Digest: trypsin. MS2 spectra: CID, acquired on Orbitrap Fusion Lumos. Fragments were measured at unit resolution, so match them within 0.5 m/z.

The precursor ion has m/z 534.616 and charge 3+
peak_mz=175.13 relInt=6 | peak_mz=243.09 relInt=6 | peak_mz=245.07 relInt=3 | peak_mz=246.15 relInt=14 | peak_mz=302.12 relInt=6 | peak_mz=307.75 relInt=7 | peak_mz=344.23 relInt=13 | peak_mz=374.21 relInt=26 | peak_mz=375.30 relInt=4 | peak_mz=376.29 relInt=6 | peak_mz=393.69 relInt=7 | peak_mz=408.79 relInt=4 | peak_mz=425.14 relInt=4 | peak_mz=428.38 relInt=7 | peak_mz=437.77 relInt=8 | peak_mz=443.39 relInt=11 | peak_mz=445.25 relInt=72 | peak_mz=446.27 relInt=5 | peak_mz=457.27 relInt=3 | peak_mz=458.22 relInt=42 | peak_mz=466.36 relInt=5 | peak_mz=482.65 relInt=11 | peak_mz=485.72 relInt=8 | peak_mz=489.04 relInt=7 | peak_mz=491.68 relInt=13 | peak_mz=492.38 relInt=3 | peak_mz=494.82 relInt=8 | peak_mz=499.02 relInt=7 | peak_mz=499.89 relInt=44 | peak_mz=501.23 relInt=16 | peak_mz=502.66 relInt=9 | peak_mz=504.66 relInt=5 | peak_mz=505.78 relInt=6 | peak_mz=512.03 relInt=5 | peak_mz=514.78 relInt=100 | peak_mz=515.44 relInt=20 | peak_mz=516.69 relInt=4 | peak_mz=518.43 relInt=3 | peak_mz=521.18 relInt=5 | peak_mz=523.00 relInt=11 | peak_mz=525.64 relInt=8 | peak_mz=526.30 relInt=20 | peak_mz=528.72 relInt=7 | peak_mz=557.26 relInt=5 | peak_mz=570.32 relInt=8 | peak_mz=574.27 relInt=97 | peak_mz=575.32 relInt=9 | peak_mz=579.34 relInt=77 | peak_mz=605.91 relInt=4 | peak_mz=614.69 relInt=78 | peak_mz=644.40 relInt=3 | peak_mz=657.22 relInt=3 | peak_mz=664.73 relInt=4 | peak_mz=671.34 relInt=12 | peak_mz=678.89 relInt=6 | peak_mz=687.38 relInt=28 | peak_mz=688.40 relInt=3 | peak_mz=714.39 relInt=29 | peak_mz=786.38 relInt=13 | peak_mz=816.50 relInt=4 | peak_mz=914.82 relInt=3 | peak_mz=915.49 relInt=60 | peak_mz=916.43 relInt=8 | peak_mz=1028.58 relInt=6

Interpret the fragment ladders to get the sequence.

Precursor m/z = 534.616, charge = 3+, neutral mass = 1600.826 Da.

The y series is read from the C-terminus and starts from water plus a proton (19.018):
y1 175.13: +156.11 = R
y2 246.15: +71.02 = A
y3 374.21: +128.06 = Q
y4 445.25: +71.04 = A
y5 574.27: +129.02 = E
y6 687.38: +113.11 = L/I
y7 816.50: +129.12 = E
Interval from the last y ion to the full peptide (MH+): 785.33 = an unresolved gap

We read the b series from the N-terminus, starting from a proton (1.007):
b ion 501.23: +500.22 = a gap that could be D + R, after taking off the terminal +229.16
b ion 671.34: +170.11 = a gap that could be A + V, or G + L/I
b ion 786.38: +115.04 = D
b ion 915.49: +129.11 = E
b ion 1028.58: +113.09 = L/I

Reading, N- to C-terminus: <500.22><170.11>DELEAQAR (unresolved stretches are given as masses). L stands for leucine or isoleucine, which have the same mass.

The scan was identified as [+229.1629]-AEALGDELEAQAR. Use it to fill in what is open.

[+229.1629]-AEA accounts for the 500.22 gap (calc. 500.280).
LG accounts for the 170.11 gap (calc. 170.106).
Calculated mass 1600.826 Da; observed 1600.826 Da.

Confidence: high
Fragment matches:
- y1, 175.13
- y2, 246.15
- y6 2+, 344.23
- y3, 374.21
- y3 13C, 375.30
- b6 2+, 393.69
- y7 2+, 408.79
- y4, 445.25
- y4 13C, 446.27
- b7 2+, 458.22
- y8 2+, 466.36
- y9-H2O 2+, 485.72
- y9 2+, 494.82
- b3, 501.23
- b8-H2O 2+, 505.78
- b8 2+, 514.78
- y5-NH3, 557.26
- b9-H2O 2+, 570.32
- y5, 574.27
- y5 13C, 575.32
- b9 2+, 579.34
- b10 2+, 614.69
- b5, 671.34
- b11 2+, 678.89
- y6, 687.38
- y6 13C, 688.40
- b12 2+, 714.39
- b6, 786.38
- y7, 816.50
- b7, 915.49
- b7 13C, 916.43
- b8, 1028.58